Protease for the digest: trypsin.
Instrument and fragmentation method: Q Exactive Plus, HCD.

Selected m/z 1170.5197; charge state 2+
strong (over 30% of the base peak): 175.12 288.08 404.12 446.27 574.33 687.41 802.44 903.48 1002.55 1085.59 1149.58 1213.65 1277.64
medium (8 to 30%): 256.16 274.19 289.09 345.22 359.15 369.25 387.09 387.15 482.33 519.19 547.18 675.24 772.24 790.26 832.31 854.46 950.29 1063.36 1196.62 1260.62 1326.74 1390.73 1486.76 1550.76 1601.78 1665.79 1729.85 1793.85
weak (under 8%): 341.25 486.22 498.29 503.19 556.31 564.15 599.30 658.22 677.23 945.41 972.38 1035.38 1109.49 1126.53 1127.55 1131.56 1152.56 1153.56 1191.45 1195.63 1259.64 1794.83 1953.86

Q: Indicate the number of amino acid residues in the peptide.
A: Length: 21 residues.

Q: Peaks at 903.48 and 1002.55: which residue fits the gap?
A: Between the peaks lies a gap of 99.07, matching valine (V), for which the residue mass is 99.07.

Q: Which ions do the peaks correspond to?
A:
y1 175.12
y2 274.19
y3 345.22
y4 446.27
y5-H2O 556.31
y5 574.33
y6 687.41
y7 802.44
y8 903.48
b9 950.29
y9 1002.55
y10-CH4SO 1085.59
y10 1149.58
y11-CH4SO 1213.65
y11-H2O 1259.64
y11-NH3 1260.62
y11 1277.64
y12-CH4SO 1326.74
y12 1390.73

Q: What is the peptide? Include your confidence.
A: DNGDVCQDCIQM(+15.99)VTDIQTAVR
Reliability: 0.99

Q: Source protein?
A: Prosaposin (PSAP, P07602), residues 193 to 213.